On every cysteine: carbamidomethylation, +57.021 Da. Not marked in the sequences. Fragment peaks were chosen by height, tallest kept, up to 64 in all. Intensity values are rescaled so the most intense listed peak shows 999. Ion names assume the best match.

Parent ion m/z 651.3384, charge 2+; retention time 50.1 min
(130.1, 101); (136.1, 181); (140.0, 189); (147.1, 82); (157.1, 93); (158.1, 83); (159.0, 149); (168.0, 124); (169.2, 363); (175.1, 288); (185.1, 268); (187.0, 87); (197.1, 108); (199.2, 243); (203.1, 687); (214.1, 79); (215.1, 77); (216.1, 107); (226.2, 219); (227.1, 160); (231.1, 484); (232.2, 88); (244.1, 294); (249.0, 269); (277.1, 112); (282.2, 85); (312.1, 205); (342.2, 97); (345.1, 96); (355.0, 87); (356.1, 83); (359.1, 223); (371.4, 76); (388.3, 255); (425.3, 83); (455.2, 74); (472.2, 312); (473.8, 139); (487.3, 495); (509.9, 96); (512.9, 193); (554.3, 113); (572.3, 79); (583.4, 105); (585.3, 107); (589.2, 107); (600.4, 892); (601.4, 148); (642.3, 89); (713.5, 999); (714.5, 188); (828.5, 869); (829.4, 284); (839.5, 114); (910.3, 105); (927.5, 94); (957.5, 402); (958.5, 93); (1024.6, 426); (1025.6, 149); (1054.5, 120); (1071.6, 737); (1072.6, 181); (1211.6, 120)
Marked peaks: 157.1 (y1-H2O) | 175.1 (y1) | 203.1 (a2) | 214.1 (b2-NH3) | 231.1 (b2) | 345.1 (b3) | 371.4 (y3-NH3) | 388.3 (y3) | 487.3 (y4) | 572.3 (b5-NH3) | 589.2 (b5) | 600.4 (y5) | 601.4 (y5 M+1) | 642.3 (precursor-H2O^2) | 713.5 (y6) | 714.5 (y6 M+1) | 828.5 (y7) | 829.4 (y7 M+1) | 957.5 (y8) | 958.5 (y8 M+1) | 1071.6 (y9) | 1072.6 (y9 M+1)
ID: TENEDILVNVR, 0.99
Mods: none
Elemental formula: C54H92N16O21
Theoretical neutral mass: 1300.6623 Da
Matched intensity: 54%
Source protein: 3-hydroxyisobutyryl-CoA hydrolase (echA9, I7GDU3)
Protein positions: 2-12
Precursor neutral mass: 1300.662 Da

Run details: organism=Mycolicibacterium smegmatis. Recorded for this sample: material: whole cells; medium: Middlebrook 7H9; time: mid-exponential phase (OD600 0.8); genotype: nagA deletion mutant. Proteins were cut into peptides with trypsin. Instrument: Orbitrap Fusion. MS2 resolution: low (0.5 m/z tolerance).